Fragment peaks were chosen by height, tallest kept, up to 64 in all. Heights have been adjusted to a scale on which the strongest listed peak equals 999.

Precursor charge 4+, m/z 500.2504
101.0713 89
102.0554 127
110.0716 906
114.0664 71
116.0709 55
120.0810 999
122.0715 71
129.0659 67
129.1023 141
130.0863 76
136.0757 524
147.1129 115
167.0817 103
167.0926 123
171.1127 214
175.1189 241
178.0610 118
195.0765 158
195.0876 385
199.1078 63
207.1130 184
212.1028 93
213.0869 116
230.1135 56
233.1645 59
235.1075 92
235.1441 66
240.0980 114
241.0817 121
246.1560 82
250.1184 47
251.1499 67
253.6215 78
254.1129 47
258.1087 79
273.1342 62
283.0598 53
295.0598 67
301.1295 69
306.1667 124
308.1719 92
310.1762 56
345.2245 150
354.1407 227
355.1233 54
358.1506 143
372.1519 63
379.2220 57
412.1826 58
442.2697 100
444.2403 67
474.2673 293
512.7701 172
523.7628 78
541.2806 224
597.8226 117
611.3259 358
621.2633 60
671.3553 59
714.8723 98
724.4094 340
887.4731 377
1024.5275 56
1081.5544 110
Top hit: QENPTSFLGHYLHEVAR
Estimated confidence: 99%
Error: -1.5 ppm
Explained intensity: 80%
Protein's organism: Rattus norvegicus
Termini: one end was not made by the enzyme
Ion assignments:
m/z 101.0713: a1
m/z 102.0554: E immonium
m/z 110.0716: H immonium
m/z 120.0810: F immonium
m/z 136.0757: Y immonium
m/z 167.0926: GH-CO internal
m/z 171.1127: LG internal
m/z 175.1189: y1
m/z 195.0876: GH internal
m/z 199.1078: PT internal
m/z 207.1130: SF-CO internal
m/z 212.1028: NP internal
m/z 230.1135: a2
m/z 235.1075: SF internal
m/z 240.0980: b2-H2O
m/z 241.0817: b2-NH3
m/z 246.1560: y2
m/z 251.1499: LH internal
m/z 258.1087: b2
m/z 273.1342: HY-CO internal
m/z 301.1295: HY internal
m/z 306.1667: y5^2
m/z 308.1719: LGH internal
m/z 345.2245: y3
m/z 354.1407: b3-H2O
m/z 355.1233: b3-NH3
m/z 358.1506: GHY internal
m/z 372.1519: b3
m/z 444.2403: y7^2
m/z 474.2673: y4
m/z 512.7701: y8^2
m/z 541.2806: y9^2
m/z 597.8226: y10^2
m/z 611.3259: y5
m/z 671.3553: y11^2
m/z 714.8723: y12^2
m/z 724.4094: y6
m/z 887.4731: y7
m/z 1024.5275: y8
m/z 1081.5544: y9

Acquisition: Biological source: Rattus norvegicus. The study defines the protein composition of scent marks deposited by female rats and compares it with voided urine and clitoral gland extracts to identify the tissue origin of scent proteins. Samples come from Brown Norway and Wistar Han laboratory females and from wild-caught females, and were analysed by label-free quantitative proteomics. Peptides were generated by digestion with trypsin.